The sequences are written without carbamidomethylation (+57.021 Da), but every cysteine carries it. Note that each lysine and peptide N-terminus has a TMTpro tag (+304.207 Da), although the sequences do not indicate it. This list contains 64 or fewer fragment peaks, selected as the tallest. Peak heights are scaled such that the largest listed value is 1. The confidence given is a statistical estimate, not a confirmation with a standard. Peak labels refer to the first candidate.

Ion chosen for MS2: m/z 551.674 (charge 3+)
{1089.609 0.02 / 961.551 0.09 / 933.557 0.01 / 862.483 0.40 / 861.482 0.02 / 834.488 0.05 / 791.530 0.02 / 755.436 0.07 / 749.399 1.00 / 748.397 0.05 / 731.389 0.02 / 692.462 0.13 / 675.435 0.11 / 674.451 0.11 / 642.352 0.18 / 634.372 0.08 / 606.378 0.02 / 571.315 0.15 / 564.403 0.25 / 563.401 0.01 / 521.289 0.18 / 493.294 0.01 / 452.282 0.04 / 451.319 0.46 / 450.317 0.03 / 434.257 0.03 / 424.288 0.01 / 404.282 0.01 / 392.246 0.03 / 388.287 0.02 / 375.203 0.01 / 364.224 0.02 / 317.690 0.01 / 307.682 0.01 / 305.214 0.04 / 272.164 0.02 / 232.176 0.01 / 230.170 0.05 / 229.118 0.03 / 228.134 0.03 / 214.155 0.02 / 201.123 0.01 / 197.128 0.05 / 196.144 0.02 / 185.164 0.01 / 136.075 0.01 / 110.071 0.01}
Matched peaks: 451.32 is y1 +K; 564.40 is y2 +I; 692.46 is y3 +Q; 791.53 is y4 +V; 392.25 is b1 +S; 521.29 is b2 +E; 634.37 is b3 +I; 749.40 is b4 +D; 862.48 is b5 +L; 961.55 is b6 +V; 1089.61 is b7 +Q; 674.45 is y3-H2O; 675.44 is y3-NH3; 731.39 is b4-H2O; 493.29 is a2; 606.38 is a3; 834.49 is a5; 933.56 is a6; 201.12 is int. ID-CO; 228.13 is int. VQ; 229.12 is int. ID; 305.21 is tag ion
Best match: SEIDLVQIK
Reliability: 0.99
Next best: none close
Modifications: only the fixed ones; Chemical formula: C62[13C]14H131N13[15N]4O22; Calculated monoisotopic mass: 1652.0006 Da; Matched intensity: 78%; From protein: Annexin A7 (Anxa7, Q07076); Species: Mus musculus

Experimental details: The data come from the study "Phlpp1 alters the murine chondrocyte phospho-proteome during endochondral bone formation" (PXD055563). The sample comes from Mus musculus. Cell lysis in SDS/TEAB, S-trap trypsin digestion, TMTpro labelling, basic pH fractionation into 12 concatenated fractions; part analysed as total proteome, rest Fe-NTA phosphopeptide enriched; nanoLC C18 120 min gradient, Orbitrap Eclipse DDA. Protein digestion was performed with trypsin.